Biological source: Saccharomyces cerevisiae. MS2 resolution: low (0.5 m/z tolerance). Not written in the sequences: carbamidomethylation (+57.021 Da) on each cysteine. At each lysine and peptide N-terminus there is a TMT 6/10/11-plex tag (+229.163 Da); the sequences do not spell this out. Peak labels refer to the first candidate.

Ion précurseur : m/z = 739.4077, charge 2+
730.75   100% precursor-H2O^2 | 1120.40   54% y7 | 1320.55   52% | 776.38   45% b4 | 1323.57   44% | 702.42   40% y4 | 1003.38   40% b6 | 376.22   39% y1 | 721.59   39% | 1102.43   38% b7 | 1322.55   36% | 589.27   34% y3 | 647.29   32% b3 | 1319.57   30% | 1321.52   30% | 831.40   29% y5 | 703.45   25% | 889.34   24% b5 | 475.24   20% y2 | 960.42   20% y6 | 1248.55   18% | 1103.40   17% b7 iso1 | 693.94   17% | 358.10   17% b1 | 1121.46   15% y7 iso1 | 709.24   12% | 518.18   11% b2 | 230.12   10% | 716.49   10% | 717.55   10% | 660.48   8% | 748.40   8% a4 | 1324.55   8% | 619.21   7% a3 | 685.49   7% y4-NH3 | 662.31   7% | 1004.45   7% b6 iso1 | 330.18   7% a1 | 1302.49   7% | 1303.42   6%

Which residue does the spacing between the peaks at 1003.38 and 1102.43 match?
gap=99.05; residue=valine (V); residue mass=99.07

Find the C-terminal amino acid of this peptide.
K = lysine.

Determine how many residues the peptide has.
The peptide has 8 residues.

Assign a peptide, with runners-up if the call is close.
  QCEELNVK [very strong, 99%]

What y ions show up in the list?
y1, y2, y3, y4, y5, y6 and y7.

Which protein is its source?
Golgin IMH1 (IMH1, Q06704), residues 616 to 623.